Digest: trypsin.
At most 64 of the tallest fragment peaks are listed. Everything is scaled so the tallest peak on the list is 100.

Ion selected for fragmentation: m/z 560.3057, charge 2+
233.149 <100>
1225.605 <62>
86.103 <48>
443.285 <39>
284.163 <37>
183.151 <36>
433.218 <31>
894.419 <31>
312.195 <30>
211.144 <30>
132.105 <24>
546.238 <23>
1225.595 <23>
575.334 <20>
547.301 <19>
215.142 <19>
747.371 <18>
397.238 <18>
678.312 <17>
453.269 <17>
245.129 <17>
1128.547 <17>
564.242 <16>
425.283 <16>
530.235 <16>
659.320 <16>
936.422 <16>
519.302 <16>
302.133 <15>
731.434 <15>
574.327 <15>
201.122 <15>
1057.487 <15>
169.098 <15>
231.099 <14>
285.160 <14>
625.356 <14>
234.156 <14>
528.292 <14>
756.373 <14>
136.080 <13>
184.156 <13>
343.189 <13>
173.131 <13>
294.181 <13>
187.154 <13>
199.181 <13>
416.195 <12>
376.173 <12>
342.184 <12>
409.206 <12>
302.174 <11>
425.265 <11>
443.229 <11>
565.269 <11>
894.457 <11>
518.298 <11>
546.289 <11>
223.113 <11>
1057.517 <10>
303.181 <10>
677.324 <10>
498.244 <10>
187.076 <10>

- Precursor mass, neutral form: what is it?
  By the relation M = (m/z − 1.00728) × 2, M is 1118.597 Da.

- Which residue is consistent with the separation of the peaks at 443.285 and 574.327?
  The interval measures 131.042 and matches methionine (M), residue mass 131.040.

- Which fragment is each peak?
  233.149,y2
443.285,y4
284.163,b3-H2O
215.142,y2-H2O
397.238,b4-H2O
425.283,y4-H2O
659.320,b6-H2O
574.327,y5
201.122,b2
528.292,b5-H2O
756.373,b7-H2O
173.131,a2
376.173,int(LMM)
342.184,int(MPI)
302.174,b3
443.229,int(MPIT)
518.298,a5
546.289,b5
677.324,b6

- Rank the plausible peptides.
  ISTLMMPITL
Reliability: 99%

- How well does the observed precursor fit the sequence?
  The theoretical m/z is 560.3112, which gives an error of -9.9 ppm.

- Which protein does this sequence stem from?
  Beta sliding clamp (dnaN, O25242, Helicobacter pylori), residues 365 to 374.

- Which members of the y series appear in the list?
  y2, y4 and y5.

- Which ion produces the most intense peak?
  The ion observed at m/z 233.149 is y2. It represents the last 2 residues (TL), charge 1+.